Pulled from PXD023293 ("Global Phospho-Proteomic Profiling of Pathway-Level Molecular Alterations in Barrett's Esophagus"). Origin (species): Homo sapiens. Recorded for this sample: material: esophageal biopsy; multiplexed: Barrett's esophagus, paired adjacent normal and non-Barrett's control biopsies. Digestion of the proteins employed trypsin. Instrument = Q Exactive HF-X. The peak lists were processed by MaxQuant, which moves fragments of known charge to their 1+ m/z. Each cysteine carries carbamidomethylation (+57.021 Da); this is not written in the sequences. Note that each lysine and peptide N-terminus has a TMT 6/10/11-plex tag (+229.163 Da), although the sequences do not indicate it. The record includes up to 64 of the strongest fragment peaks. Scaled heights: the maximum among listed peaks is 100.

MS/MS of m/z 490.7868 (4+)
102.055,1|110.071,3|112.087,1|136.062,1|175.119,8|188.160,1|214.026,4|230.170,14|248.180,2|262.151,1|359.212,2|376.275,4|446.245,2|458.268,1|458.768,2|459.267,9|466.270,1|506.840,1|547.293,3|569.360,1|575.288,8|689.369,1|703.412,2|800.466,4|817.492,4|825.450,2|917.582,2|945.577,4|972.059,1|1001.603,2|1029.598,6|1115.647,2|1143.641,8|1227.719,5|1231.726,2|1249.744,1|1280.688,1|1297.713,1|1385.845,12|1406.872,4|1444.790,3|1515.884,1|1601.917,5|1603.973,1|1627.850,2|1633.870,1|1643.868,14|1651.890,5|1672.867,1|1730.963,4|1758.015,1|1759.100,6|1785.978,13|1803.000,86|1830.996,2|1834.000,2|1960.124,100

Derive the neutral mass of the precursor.
Using (m/z − 1.00728) × 4, the mass is 1959.118 Da.

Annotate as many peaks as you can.
y1: 175.119
y5: 817.492
y6^2+: 466.270
y8: 1385.845
y10: 1601.917
b1: 359.212
b2: 446.245
b3: 575.288
b5: 1029.598
b6: 1143.641
b8: 1297.713
y4-NH3: 703.412
y5-NH3: 800.466
b8-NH3: 1280.688
a3: 547.293
a5: 1001.603
a6: 1115.647
prec: 1960.124
imm E: 102.055
imm R-NH3: 112.087
intact tag: 230.170

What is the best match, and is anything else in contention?
ESEPKNPGMKR (0.99)

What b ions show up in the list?
b1, b2, b3, b5, b6 and b8.

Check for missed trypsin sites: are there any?
Count: 2. Location: after K5 and K10.

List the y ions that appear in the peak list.
y1, y5, y6, y8 and y10.